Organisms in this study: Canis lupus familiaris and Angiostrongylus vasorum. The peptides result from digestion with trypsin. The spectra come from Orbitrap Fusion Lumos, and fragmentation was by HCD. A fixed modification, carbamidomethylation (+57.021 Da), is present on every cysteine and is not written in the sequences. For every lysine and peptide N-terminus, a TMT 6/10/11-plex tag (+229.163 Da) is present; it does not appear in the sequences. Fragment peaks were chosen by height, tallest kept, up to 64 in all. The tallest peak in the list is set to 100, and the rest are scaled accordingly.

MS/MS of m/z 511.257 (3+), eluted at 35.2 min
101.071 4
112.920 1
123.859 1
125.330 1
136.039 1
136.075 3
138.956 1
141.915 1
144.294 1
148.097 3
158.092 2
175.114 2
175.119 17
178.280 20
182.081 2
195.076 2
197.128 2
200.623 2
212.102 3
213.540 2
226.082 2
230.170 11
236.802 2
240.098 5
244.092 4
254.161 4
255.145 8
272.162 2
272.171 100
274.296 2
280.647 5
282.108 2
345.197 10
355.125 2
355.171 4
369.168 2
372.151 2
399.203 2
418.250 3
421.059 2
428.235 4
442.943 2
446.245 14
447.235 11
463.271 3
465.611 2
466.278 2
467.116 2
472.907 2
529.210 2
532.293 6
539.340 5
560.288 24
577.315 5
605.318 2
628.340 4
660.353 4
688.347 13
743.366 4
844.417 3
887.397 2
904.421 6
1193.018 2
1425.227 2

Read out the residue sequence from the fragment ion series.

Precursor neutral mass is 1530.749 Da (m/z 511.257, charge state 3+).

y-ion ladder, read starting at the C-terminus, from H2O plus a proton (19.018):
y1 175.119: +156.101 = R
y2 272.171: +97.052 = P
y? 628.340: +356.169 = residues left unassigned
y? 743.366: +115.026 = D
y? 844.417: +101.051 = T
Beyond the last y ion, up to the whole peptide (MH+): 687.34 = residues left unassigned

b ladder (N-terminus first), start = proton (1.007):
b1 345.197: +344.190 = D with the terminal +229.16
b2 446.245: +101.048 = T
b3 560.288: +114.043 = N
b4 688.347: +128.059 = Q
b6 904.421: +216.074 = a mass that would fit D + T, or E + S

Sequence with mass gaps: DTNQTD<gap 356.169>PR.

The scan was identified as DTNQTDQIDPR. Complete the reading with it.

The gap of 356.169 is QID, calculated 356.170.
The peptide's calculated mass is 1530.748 Da.

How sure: near certain, 99%
Annotation: 272.171 is y2 | 560.288 is b3 | 175.119 is y1 | 446.245 is b2 | 688.347 is b4 | 230.170 is cleaved tag | 345.197 is b1 | 255.145 is y2-NH3 | 904.421 is b6 | 532.293 is a3 | 428.235 is b2-H2O | 743.366 is y6 | 101.071 is imm(Q) | 660.353 is a4 | 254.161 is y2-H2O | 628.340 is y5 | 244.092 is internal DQ | 418.250 is a2 | 844.417 is y7 | 887.397 is b6-NH3 | 158.092 is y1-NH3